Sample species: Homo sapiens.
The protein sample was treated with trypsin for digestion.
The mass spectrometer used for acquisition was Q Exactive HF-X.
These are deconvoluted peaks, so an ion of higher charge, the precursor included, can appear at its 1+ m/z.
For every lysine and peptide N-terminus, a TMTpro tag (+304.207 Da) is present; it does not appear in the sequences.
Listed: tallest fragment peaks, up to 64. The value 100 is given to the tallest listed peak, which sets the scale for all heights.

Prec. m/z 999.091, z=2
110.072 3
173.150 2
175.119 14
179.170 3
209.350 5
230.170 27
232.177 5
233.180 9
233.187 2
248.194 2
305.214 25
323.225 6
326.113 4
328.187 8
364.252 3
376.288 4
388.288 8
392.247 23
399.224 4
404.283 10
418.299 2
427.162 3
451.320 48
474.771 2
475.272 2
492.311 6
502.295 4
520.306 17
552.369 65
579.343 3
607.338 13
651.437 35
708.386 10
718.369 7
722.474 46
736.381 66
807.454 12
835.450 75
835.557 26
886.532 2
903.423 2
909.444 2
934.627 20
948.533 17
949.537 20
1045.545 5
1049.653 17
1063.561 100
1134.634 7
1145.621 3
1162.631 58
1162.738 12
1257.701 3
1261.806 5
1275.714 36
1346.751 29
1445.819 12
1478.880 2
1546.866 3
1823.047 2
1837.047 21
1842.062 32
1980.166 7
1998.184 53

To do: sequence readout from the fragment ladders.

From precursor m/z 999.091 and charge 2+, the neutral mass comes to 1996.167 Da.

y series, C-terminal residue first, counted from water plus a proton (19.018):
y1 451.320: +432.302 = K(+304.21)
y2 552.369: +101.049 = T
y3 651.437: +99.068 = V
y4 722.474: +71.037 = A
y5 835.557: +113.083 = L/I
y6 934.627: +99.070 = V
y7 1049.653: +115.026 = D
y8 1162.738: +113.085 = L/I
y9 1261.806: +99.068 = V
Taking the last y ion from MH+ leaves 735.37 = a gap (residues unknown)

The b ladder begins at 1.007 (a proton) and is read from the N-terminus:
b1 392.247: +391.240 = S with the terminal +304.21
b2 520.306: +128.059 = Q
b3 607.338: +87.032 = S
b4 736.381: +129.043 = E
b5 835.450: +99.069 = V
b6 948.533: +113.083 = L/I
b7 1063.561: +115.028 = D
b8 1162.631: +99.070 = V
b9 1275.714: +113.083 = L/I
b10 1346.751: +71.037 = A
b11 1445.819: +99.068 = V
b12 1546.866: +101.047 = T
Between the last b ion and the whole peptide (MH+ - H2O): 432.30 = K(+304.21)

Matched to SQSEVIDVIAVTK, 1996.170 Da calc. Telling L from I takes more than these masses.

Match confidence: secure, 99%
Peak labels:
ion	m/z
b7	1063.561
b5	835.450
b4	736.381
y2	552.369
b8	1162.631
y1	451.320
y4	722.474
b9	1275.714
y3	651.437
b10	1346.751
y5	835.557
whole tag	305.214
b1	392.247
b6 13C	949.537
y6	934.627
b6	948.533
b2	520.306
y7	1049.653
b3	607.338
b11	1445.819
a5	807.454
y8	1162.738
a4	708.386
internal-VID	328.187
b4-H2O	718.369
a8	1134.634
a2	492.311
b7-H2O	1045.545
y9	1261.806
internal-DVIA	399.224
b2-H2O	502.295
a3	579.343
b12	1546.866
a1	364.252
b9-H2O	1257.701